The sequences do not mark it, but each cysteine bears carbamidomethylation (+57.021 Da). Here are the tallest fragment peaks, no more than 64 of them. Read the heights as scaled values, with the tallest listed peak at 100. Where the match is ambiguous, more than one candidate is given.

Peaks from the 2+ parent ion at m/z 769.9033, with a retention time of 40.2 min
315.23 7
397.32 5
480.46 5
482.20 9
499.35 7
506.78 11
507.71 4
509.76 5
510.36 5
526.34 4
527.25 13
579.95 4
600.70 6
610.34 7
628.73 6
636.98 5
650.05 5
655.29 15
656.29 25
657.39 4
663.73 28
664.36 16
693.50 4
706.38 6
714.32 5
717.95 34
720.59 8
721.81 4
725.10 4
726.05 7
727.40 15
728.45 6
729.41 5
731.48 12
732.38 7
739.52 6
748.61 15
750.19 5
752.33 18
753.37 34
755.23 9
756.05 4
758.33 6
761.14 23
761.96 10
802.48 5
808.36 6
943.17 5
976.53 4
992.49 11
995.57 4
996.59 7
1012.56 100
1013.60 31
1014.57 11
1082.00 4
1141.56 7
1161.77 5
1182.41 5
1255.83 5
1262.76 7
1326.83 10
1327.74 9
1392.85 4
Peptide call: VLANEPLANHTTMK
Est. probability: 99%
PTMs: none; Chemical formula: C66H111N19O21S; Precursor mass error: -0.1 ppm; Share of listed intensity explained: 43%; Backbone bonds with an ion: 8 of 13; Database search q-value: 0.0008; Protein match: UDP-N-acetylenolpyruvoylglucosamine reductase (murB, P18579); Protein positions: 16-29; Organism: Bacillus subtilis; Neutral mass: 1537.792 Da; Residues the ladder does not order: V1-L2, P6-L7, N9-H10, T11-M13
Fragment assignments:
1012.56	y9+
1013.60	y9+ M+1
663.73	y12++
761.14	p-H2O++
527.25	b5+
731.48	y6+
506.78	y9++
1326.83	y12+
1327.74	y12+ M+1
732.38	y6+ M+1
499.35	a5+
1141.56	y10+
808.36	b8+
480.46	y4+
1255.83	y11+
714.32	y6-NH3+
802.48	y7+
510.36	b5-NH3+
995.57	y9-NH3+
1392.85	b13+

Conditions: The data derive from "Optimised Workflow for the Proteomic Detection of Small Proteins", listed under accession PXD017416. The sample analysed here came from Bacillus subtilis subsp. subtilis str. 168. Experimental condition: strain: 168 trp+; material: cells; extract: Lys-C digest; method: LTQ Orbitrap Elite, CID. Fragmentation by CID. Fragment masses are of low resolution, good to about 0.5 m/z.